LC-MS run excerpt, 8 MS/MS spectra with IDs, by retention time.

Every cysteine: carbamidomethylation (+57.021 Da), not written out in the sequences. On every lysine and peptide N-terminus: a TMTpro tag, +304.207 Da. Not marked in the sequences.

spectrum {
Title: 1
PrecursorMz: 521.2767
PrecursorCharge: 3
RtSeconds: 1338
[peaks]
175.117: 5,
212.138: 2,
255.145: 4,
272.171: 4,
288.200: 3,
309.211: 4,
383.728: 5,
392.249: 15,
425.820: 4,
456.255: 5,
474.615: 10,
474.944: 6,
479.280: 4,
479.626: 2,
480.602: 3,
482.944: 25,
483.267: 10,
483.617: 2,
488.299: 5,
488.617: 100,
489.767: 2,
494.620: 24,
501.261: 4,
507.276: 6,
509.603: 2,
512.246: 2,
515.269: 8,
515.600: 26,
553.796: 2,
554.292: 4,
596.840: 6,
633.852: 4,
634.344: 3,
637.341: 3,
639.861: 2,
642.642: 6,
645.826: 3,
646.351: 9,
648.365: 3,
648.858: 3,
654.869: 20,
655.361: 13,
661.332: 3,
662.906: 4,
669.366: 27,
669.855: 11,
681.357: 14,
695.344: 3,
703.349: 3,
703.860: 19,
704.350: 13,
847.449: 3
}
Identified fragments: 175.117 -> y1 | 272.171 -> y2 | 456.255 -> y4 | 515.269 -> y9^2 | 255.145 -> y2-17 | 392.249 -> a1 | 515.600 -> parent-17^3
Possible sequences:
1) DIM[Oxidation]LANQPSPR (0.90)
Intensity explained: 14% | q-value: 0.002 | Source protein: Serine/threonine-protein kinase SIK2 (SIK2, Q9H0K1) | Species: Homo sapiens

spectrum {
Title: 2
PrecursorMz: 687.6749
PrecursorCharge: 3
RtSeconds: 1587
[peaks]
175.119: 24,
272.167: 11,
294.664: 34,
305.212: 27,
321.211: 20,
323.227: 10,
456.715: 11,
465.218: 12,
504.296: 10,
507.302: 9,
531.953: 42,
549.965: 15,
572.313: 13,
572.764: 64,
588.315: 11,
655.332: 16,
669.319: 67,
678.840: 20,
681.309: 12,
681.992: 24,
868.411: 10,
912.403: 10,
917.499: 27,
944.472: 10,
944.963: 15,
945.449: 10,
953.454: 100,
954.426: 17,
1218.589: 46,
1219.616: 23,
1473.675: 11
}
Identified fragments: 175.119 -> y1 | 588.315 -> y4 | 294.664 -> y4^2 | 465.218 -> y7^2 | 572.764 -> y9^2 | 917.499 -> b6 | 912.403 -> y7-17 | 456.715 -> y7-17^2 | 681.992 -> parent-17^3 | 305.212 -> whole tag
Possible sequences:
1) AQGQLDSQPEDQRER (0.90)
Intensity explained: 33% | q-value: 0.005 | Source protein: Pleckstrin homology-like domain family B member 3 (PHLDB3, Q6NSJ2) | Species: Homo sapiens

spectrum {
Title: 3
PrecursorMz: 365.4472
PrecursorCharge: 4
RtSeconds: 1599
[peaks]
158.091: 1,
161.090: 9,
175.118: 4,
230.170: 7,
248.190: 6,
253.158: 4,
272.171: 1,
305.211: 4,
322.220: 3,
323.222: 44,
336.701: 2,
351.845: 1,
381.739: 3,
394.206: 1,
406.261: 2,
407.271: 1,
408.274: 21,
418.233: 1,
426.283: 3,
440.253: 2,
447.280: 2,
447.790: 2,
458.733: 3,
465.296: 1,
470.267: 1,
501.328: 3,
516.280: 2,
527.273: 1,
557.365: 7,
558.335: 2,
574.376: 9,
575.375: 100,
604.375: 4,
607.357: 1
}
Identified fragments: 175.118 -> y1 | 272.171 -> y2 | 336.701 -> y5^2 | 458.733 -> y7^2 | 527.273 -> y8^2 | 351.845 -> y8^3 | 406.261 -> b1 | 394.206 -> b4^2 | 158.091 -> y1-17 | 305.211 -> whole tag
Possible sequences:
1) THEDRPFPR (0.90)
Intensity explained: 8% | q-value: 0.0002 | Source protein: Kinesin-like protein KIF1B (KIF1B, O60333) | Species: Homo sapiens

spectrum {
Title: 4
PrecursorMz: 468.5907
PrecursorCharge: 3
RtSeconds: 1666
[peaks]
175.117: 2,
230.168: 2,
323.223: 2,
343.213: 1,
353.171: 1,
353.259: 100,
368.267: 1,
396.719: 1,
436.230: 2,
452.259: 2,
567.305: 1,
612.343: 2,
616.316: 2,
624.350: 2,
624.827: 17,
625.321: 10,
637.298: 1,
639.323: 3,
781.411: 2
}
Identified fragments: 175.117 -> y1 | 343.213 -> y3 | 612.343 -> y6 | 396.719 -> b4^2
Possible sequences:
1) MAERPTAAPR (0.90)
Intensity explained: 5% | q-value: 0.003 | Source protein: Anillin (ANLN, Q9NQW6) | Species: Homo sapiens

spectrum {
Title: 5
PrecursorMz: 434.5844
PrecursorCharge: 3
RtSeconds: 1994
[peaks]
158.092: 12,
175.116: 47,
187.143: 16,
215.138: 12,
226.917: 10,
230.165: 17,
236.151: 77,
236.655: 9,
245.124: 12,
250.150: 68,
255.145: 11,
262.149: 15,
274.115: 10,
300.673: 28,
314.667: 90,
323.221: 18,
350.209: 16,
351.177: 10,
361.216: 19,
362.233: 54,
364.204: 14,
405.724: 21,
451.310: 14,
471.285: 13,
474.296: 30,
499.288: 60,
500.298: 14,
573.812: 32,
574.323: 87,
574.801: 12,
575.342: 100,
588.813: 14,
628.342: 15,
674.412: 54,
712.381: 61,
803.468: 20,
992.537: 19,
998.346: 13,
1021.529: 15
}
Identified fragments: 175.116 -> y1 | 262.149 -> y2 | 361.216 -> y3 | 474.296 -> y4 | 575.342 -> y5 | 674.412 -> y6 | 803.468 -> y7 | 362.233 -> b1 | 499.288 -> b2 | 250.150 -> b2^2 | 628.342 -> b3 | 314.667 -> b3^2 | 364.204 -> b4^2 | 158.092 -> y1-17 | 245.124 -> y2-17 | 405.724 -> b5-18^2 | 187.143 -> int. TL-28 | 215.138 -> int. TL
Possible sequences:
1) GHEVTLVSR (0.99)
Intensity explained: 57% | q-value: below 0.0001 | Source protein: Epimerase family protein SDR39U1 (SDR39U1, Q9NRG7) | Species: Homo sapiens

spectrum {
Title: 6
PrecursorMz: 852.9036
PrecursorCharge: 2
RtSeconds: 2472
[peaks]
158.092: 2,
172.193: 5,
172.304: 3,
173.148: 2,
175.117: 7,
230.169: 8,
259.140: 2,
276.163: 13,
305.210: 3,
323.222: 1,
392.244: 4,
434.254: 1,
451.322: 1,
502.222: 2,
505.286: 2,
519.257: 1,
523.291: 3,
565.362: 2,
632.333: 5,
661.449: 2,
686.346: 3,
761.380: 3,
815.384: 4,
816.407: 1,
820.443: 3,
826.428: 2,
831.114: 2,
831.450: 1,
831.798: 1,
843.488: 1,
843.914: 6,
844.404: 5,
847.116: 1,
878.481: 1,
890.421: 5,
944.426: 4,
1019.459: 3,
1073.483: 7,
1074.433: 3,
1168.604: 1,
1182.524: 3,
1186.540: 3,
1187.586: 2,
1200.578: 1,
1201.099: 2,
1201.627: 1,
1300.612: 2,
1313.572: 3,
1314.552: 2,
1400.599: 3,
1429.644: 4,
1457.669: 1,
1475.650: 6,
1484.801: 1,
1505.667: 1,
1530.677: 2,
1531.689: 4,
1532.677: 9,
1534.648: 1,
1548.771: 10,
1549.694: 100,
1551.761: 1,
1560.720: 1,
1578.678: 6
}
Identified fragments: 175.117 -> y1 | 276.163 -> y2 | 519.257 -> y4 | 632.333 -> y5 | 761.380 -> y6 | 890.421 -> y7 | 1019.459 -> y8 | 1182.524 -> y9 | 1313.572 -> y10 | 392.244 -> b1 | 523.291 -> b2 | 686.346 -> b3 | 815.384 -> b4 | 944.426 -> b5 | 1073.483 -> b6 | 1186.540 -> b7 | 1300.612 -> b8 | 1429.644 -> b9 | 1530.677 -> b10 | 158.092 -> y1-17 | 259.140 -> y2-17 | 502.222 -> y4-17 | 505.286 -> b2-18 | 843.914 -> parent-18^2 | 844.404 -> parent-17^2
Possible sequences:
1) SMYEEEINETR (0.99)
Intensity explained: 33% | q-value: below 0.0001 | Source protein: Lamin-B1 (LMNB1, P20700) | Species: Homo sapiens

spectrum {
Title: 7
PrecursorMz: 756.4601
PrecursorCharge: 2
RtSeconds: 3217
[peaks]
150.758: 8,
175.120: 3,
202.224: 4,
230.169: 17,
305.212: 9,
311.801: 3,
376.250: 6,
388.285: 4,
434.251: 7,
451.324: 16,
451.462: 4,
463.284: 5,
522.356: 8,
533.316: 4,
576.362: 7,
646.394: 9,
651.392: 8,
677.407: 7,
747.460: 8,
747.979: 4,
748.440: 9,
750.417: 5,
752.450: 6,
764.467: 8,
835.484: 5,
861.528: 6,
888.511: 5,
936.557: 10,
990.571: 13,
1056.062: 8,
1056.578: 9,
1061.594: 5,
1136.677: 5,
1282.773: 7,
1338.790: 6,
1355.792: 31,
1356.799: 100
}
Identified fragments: 451.324 -> y1 | 522.356 -> y2 | 651.392 -> y3 | 764.467 -> y4 | 936.557 -> y6 | 1136.677 -> y8 | 376.250 -> b1 | 463.284 -> b2 | 576.362 -> b3 | 677.407 -> b4 | 748.440 -> b5 | 861.528 -> b6 | 990.571 -> b7 | 1061.594 -> b8 | 747.460 -> parent-18^2 | 305.212 -> whole tag
Possible sequences:
1) ASITALEAK (0.99)
Intensity explained: 34% | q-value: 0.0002 | Source protein: Myosin-9 (MYH9, P35579) | Species: Homo sapiens

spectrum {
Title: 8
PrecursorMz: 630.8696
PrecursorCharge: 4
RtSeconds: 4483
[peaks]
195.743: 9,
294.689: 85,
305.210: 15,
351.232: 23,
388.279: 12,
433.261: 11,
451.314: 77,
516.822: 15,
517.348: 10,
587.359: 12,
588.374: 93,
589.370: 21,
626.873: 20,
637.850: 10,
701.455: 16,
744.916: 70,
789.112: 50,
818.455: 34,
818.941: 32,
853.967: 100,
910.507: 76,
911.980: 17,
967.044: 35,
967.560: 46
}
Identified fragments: 451.314 -> y1 | 588.374 -> y2 | 294.689 -> y2^2 | 701.455 -> y3 | 351.232 -> y3^2 | 516.822 -> y6^2 | 744.916 -> b11^2 | 818.455 -> b12^2 | 853.967 -> b13^2 | 910.507 -> b14^2 | 967.044 -> b15^2 | 305.210 -> whole tag
Possible sequences:
1) VTSIADRLNVDFALIHK (0.90)
Intensity explained: 72% | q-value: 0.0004

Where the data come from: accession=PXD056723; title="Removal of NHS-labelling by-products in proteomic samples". The study covers Homo sapiens and Bos taurus. Conditions of this sample: strain: Expi293; material: cell line tryptic peptides; treatment: Tris quench. The proteins had been digested by trypsin. Run on Orbitrap Ascend, fragmented with HCD.